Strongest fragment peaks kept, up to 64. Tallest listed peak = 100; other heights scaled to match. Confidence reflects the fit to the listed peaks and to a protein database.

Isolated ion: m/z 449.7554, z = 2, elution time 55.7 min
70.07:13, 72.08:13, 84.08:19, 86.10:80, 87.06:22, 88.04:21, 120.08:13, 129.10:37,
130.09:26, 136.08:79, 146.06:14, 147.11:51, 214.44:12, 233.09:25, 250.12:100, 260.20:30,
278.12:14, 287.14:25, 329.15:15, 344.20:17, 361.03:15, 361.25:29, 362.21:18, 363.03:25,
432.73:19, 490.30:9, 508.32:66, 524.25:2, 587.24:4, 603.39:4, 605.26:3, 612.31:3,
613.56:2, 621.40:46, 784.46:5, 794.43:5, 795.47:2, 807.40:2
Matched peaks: a2 = 250.12, immonium L/I = 86.10, immonium Y = 136.08, y4 = 508.32, y1 = 147.11, y5 = 621.40, y1-H2O = 129.10, y2 = 260.20, y3 = 361.25, y1-NH3 = 130.09, a1 = 87.06, immonium K-NH3 = 84.08, int(LFT) = 362.21, int(LFT-H2O) = 344.20, b2 = 278.12, immonium F = 120.08, y4-H2O = 490.30, y6 = 784.46, y5-H2O = 603.39
Proposed sequence: NYLFTIK
Assignment confidence: 99%
Chemical formula: C44H67N9O11; Precursor error: +0.3 ppm; Bonds covered: 6 of 6; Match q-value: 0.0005; Protein match: Merozoite surface protein 1 (MSP1, Q8I0U8); Protein positions: 149-155; Taxon: Plasmodium falciparum; Observed mass: 897.496 Da; Order not fixed by the main ion series: none

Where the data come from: Sample species: Plasmodium falciparum 3D7. Sample details: strain: 3D7. The proteins were cleaved with trypsin. MS/MS on Q Exactive HF-X, fragmentation by HCD.